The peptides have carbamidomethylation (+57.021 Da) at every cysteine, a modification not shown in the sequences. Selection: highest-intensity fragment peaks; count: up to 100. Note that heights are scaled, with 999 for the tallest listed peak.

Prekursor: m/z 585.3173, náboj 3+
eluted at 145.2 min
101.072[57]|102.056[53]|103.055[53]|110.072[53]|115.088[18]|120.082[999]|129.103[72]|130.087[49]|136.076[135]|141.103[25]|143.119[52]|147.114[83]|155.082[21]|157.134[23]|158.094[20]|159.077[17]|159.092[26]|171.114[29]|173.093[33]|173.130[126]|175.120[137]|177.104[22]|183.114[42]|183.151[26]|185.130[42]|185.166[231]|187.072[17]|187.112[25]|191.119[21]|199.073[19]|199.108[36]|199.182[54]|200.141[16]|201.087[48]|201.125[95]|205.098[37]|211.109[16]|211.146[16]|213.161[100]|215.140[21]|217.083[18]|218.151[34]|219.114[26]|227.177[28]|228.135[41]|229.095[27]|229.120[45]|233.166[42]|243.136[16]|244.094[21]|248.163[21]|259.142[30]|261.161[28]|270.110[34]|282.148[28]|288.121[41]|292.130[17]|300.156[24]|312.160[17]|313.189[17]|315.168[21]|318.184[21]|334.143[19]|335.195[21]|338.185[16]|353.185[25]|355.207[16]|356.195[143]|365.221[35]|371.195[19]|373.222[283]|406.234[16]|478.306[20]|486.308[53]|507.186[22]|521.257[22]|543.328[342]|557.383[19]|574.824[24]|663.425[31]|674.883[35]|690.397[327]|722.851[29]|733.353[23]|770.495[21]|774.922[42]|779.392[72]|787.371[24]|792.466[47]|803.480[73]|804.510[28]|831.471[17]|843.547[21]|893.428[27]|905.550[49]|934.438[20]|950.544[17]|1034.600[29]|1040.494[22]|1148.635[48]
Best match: ILNNYDAFLFGIPTR (99%)
Precursor error: +5.8 ppm | Matched intensity: 58% | From protein: NAD(P)H quinone oxidoreductase PST2 (PST2, Q59Y37) | Protein's organism: Candida albicans | Precursor neutral mass: 1752.930 Da | Residues the ladder does not order: N3-D6, P13-T14
Assignments: 120.082 [F immonium], 136.076 [Y immonium], 143.119 [GI-CO internal], 158.094 [y1-NH3], 159.077 [DA-CO internal], 171.114 [GI internal], 175.120 [y1], 177.104 [FG-CO internal], 183.151 [IP-CO internal], 187.072 [DA internal], 187.112 [y3++], 191.119 [AF-CO internal], 199.108 [PT internal], 199.182 [a2], 200.141 [LN-CO internal], 205.098 [FG internal], 211.146 [IP internal], 219.114 [AF internal], 227.177 [b2], 228.135 [LN internal], 229.095 [NN internal], 233.166 [FL-CO internal], 259.142 [y2-NH3], 261.161 [FL internal], 318.184 [LFG internal], 334.143 [DAF internal], 355.207 [y3-H2O], 356.195 [y3-NH3], 373.222 [y3], 486.308 [y4], 507.186 [NNYD internal], 543.328 [y5], 690.397 [y6], 733.353 [b6], 787.371 [b7-NH3], 803.480 [y7], 934.438 [b8-NH3], 950.544 [y8]

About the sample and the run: The biological source of the sample is Candida albicans. Isolated mitochondria; filter-aided sample preparation with trypsin digestion on 30 kDa spin filters; LC-MS/MS on an LTQ Orbitrap Elite. Recorded for this sample: material: isolated mitochondria; extract: FASP trypsin digest. Peptides were generated by digestion with trypsin. Instrument and fragmentation method: LTQ Orbitrap Elite, HCD.